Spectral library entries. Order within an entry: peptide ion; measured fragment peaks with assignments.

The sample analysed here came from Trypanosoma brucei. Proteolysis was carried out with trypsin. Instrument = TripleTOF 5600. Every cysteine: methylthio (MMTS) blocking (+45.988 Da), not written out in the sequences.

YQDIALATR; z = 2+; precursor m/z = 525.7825
(759.430; 100)[y7] (531.327; 25)[y5] (644.410; 16)[y6] (292.131; 15)[b2] (407.156; 12)[b3] (136.077; 11)[Y immonium] (870.470; 9)[y8-NH3] (460.288; 7)[y4] (347.205; 6)[y3] (887.497; 6)[y8]
(275.103; 5)[b2-NH3] (181.099; 5) (517.268; 5)[p-NH3^2+] (520.244; 4)[b4] (492.246; 3)[a4] (1015.517; 3) (840.485; 2) (774.400; 2) (869.482; 2)[y8-H2O] (276.167; 2)[y2]
(444.254; 2)[y8^2+] (244.094; 1)[int. QD] (591.277; 1)[b5] (390.128; 1)[b3-NH3] (693.341; 1) (264.136; 1)[a2] (532.323; 1)[y5 isotope] (469.274; 1) (411.187; 1)
Estimated confidence: confident, 99%

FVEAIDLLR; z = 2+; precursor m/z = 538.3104
(829.478; 100)[y7] (700.436; 28)[y6] (219.149; 26)[a2] (247.145; 17)[b2] (629.397; 16)[y5] (516.315; 13)[y4] (120.080; 9)[F immonium] (811.466; 7)[y7-H2O] (401.286; 7)[y3] (376.186; 7)[b3]
(928.544; 6)[y8] (447.223; 5)[b4] (288.203; 2)[y2] (560.307; 2)[b5] (175.117; 2)[y1] (229.118; 2)[int. VE] (411.188; 1) (529.301; 1)[p-H2O^2+] (300.154; 1)[int. VEA]
Estimated confidence: confident, 99%

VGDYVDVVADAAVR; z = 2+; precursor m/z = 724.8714
(915.489; 100)[y9] (1014.557; 35)[y10] (776.407; 32) (701.396; 32)[y7] (847.432; 30)[b8] (602.324; 22)[y6] (660.339; 21) (800.461; 19)[y8] (818.414; 19) (272.125; 18)[b3]
(416.263; 15)[y4] (485.282; 15) (731.380; 14) (435.188; 14)[b4] (689.369; 13) (649.289; 13)[b6] (918.478; 12)[b9] (1078.557; 12) (407.190; 11)[a4] (1191.643; 11)
(632.357; 10) (1099.472; 9) (559.290; 9) (748.344; 9)[b7] (531.292; 8)[y5] (976.491; 8) (958.466; 8) (534.252; 7)[b5] (794.360; 7) (1186.460; 7)
(1079.531; 6) (506.261; 6)[a5] (1177.628; 6)[y11] (336.116; 5)[int. GDY] (916.506; 5)[y9 isotope] (977.478; 5) (431.238; 4) (979.503; 4) (1192.669; 4) (777.397; 4)
(451.227; 4) (525.778; 4) (936.476; 4) (919.468; 4)[b9 isotope] (526.287; 4) (385.205; 4)[int. DVVA] (256.168; 4) (489.233; 4) (829.431; 4)[b8-H2O] (1173.560; 4)
(1290.673; 4) (1004.530; 3) (1367.682; 3) (596.326; 3) (801.407; 3) (244.096; 3) (413.231; 3) (844.351; 3) (900.464; 3)[b9-H2O] (1077.524; 3)
(1187.492; 3) (937.500; 3) (468.264; 3) (1191.542; 3) (1349.651; 3)[y13] (425.249; 3) (1236.579; 3) (378.157; 3) (390.169; 3) (525.247; 3)
(944.416; 3) (1104.534; 3)[b11] (1166.643; 3) (1292.674; 3)[y12] (136.072; 2) (143.089; 2) (175.118; 2)[y1] (235.130; 2) (263.139; 2)[int. YV] (269.018; 2)
(1306.569; 2) (115.082; 2) (159.078; 2) (213.156; 2) (1306.630; 1) (1291.781; 1) (1304.615; 1) (1309.668; 1) (1360.688; 1) (1370.571; 1)
(1376.664; 1) (1476.725; 1) (1518.789; 1)
Estimated confidence: confident, 99%